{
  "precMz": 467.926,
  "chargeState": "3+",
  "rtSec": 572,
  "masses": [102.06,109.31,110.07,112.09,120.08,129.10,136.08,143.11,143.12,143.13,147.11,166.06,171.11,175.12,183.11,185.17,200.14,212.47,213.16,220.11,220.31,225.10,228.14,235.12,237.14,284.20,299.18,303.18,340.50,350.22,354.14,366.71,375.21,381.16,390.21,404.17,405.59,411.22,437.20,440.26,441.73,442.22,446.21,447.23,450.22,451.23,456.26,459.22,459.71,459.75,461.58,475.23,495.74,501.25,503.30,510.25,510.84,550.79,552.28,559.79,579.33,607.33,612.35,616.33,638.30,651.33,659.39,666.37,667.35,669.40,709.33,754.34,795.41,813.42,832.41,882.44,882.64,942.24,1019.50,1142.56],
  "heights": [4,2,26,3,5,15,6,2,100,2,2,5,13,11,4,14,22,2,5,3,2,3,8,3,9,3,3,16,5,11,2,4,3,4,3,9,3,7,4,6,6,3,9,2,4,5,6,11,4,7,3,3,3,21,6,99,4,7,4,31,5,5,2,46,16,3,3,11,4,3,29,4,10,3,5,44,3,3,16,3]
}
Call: GIIVHSEYAREK
Probability correct: 99%
Competing matches: n/a
Chemical formula: C62H100N18O19; Share of listed intensity explained: 65%; Backbone bonds with an ion: 8 of 11; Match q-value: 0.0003
Identified fragments: E immonium (102.06); H immonium (110.07); R-NH3 immonium (112.09); y1-H2O (129.10); Y immonium (136.08); a2 (143.12); y1 (147.11); b2 (171.11); int(IV-CO) (185.17); int(IV) (213.16); int(HS) (225.10); int(VH) (237.14); b3 (284.20); int(IVH) (350.22); int(HSE) (354.14); y10+++ (411.22); y7++ (441.73); y8-H2O++ (501.25); y4 (503.30); y8++ (510.25); y9-H2O++ (550.79); y9++ (559.79); y10-H2O++ (607.33); y10++ (616.33); y5 (666.37); y6 (795.41); y7 (882.44); y8 (1019.50)

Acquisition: The specimen is from Acididesulfobacillus acetoxydans. The sample: strain: DSM 29876; material: cells; medium: anoxic basal medium with glycerol and yeast extract; time: mid-exponential phase; treatment: sulfate as electron acceptor (20 mM sulfate). Protease: trypsin. Instrument: Orbitrap Exploris 480 (fragmentation by HCD).